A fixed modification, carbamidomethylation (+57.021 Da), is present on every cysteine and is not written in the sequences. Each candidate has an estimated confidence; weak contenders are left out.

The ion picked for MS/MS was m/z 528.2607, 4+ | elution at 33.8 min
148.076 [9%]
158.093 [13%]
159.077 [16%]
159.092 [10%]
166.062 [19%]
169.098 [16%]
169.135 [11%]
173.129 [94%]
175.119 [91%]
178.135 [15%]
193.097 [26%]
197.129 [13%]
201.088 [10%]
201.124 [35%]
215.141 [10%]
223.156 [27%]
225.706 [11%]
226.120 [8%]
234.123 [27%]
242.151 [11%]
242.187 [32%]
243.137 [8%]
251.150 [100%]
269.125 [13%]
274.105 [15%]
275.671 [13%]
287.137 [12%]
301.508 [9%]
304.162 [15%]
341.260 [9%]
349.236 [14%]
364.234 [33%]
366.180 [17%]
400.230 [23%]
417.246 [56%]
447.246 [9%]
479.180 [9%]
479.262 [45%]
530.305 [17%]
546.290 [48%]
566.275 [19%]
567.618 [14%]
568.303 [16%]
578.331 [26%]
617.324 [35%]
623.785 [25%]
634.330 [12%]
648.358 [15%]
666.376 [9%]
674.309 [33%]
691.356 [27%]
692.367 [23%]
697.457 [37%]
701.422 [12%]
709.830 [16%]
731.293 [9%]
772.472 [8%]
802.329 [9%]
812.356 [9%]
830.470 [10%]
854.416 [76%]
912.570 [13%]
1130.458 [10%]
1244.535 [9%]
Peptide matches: {"LHIDVNATDRDQDAELER": "99%"}
PTMs: none | Chemical formula: C86H140N28O34 | Calculated mass: 2109.0087 Da | Error: +2.4 ppm | Intensity explained: 46% | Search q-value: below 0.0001 | Residues whose order the peaks leave open: L1-H2, D11-D13
Peak annotations: 175.12: y1 | 304.16: y2 | 417.25: y3 | 546.29: y4 | 617.32: y5 | 566.28: y9(2+) | 623.79: y10(2+) | 674.31: y11(2+) | 709.83: y12(2+) | 251.15: b2 | 364.23: b3 | 479.26: b4 | 578.33: b5 | 692.37: b6 | 568.30: b10(2+) | 158.09: y1-NH3 | 287.14: y2-NH3 | 223.16: a2 | 201.09: internal AE | 366.18: internal HID

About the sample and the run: Sample source (organism): Streptomyces peucetius subsp. caesius. The sample was digested using trypsin. For these measurements the instrument was Q Exactive HF and fragmentation was done by HCD.